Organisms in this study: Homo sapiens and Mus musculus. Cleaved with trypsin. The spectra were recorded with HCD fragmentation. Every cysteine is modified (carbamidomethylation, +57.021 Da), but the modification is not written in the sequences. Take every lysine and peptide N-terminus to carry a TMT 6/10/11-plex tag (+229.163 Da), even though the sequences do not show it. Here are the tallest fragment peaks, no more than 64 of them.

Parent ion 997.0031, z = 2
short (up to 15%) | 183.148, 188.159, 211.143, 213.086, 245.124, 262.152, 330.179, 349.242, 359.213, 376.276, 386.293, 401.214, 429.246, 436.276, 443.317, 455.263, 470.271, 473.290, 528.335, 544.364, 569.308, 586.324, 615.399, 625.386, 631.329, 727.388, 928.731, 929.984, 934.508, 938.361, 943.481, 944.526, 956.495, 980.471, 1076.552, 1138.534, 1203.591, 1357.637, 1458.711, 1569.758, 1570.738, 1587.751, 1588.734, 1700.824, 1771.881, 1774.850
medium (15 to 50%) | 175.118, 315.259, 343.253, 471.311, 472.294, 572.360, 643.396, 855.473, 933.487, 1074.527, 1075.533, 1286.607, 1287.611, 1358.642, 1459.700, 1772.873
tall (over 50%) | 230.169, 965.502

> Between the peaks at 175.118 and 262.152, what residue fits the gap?
The spacing of 87.034 matches serine (S), whose residue mass is 87.032.

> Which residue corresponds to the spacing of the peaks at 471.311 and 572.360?
A difference of 101.049 is observed; it matches threonine (T), residue mass 101.048.

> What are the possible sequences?
LQTAPDYGQGM[+15.9949]NPISR 99%

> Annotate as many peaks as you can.
175.118,y1
230.169,tag ion
245.124,y2-NH3
262.152,y2
315.259,a1
343.253,b1
443.317,a2
455.263,y4-NH3
471.311,b2
544.364,a3
569.308,y5-NH3
572.360,b3
586.324,y5
615.399,a4
625.386,b4-H2O
643.396,b4
855.473,b6
1074.527,y10-CH4SO
1138.534,y10
1286.607,y12-CH4SO
1287.611,y12-CH4SO iso1
1357.637,y13-CH4SO

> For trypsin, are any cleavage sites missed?
No missed cleavages.

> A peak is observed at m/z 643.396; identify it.
Identity of m/z 643.396: b4 - the first 4 residues (LQTA), charge 1+.

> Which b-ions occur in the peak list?
b1, b2, b3, b4 and b6.